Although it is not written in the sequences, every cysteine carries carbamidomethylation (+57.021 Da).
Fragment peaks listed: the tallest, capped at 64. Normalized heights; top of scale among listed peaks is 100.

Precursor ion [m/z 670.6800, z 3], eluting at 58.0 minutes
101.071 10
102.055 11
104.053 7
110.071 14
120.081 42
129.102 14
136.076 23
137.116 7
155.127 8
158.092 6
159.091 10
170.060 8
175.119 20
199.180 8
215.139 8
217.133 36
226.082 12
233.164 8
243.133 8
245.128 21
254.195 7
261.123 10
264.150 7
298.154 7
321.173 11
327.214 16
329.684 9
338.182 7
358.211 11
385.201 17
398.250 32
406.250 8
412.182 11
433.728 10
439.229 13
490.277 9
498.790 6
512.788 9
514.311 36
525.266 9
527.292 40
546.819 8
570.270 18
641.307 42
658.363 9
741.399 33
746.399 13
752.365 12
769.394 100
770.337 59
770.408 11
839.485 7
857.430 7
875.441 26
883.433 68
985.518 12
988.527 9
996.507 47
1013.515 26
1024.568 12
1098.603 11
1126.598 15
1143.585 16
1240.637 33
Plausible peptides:
1. RAVAENQPFLIEAMTYR via the M+1 peak (90%)
PTMs: none; Theoretical neutral mass: 2008.0200 Da; Bonds covered: 13 of 16; Organism: Homo sapiens; Measured neutral mass: 2009.018 Da (M+1 peak); Order not fixed by the main ion series: R1-V3, I11-E12
Labelled peaks:
769.394: b7
883.433: y7
996.507: y8
641.307: y5
120.081: imm(F)
527.292: b5
217.133: int(PF-CO)
1240.637: y10
741.399: a7
398.250: b4
1013.515: b9
136.076: imm(Y)
245.128: int(PF)
175.119: y1
570.270: y4
385.201: b7++
1143.585: y9
327.214: b3
1126.598: b10
439.229: y3
752.365: b7-NH3
985.518: a9
1098.603: a10
321.173: b6++
102.055: imm(E)
358.211: int(PFL)
433.728: b8++
101.071: imm(Q)
243.133: int(IE)
215.139: int(IE-CO)
338.182: y2
264.150: b5++
104.053: imm(M)
158.092: y1-NH3

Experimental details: The biological material was derived from Homo sapiens. Sample conditions: strain: HEK293; material: cells; extract: total proteome; method: SILAC labelling; fraction: 06. Protease for the digest: trypsin. The peptide ions were fragmented by HCD.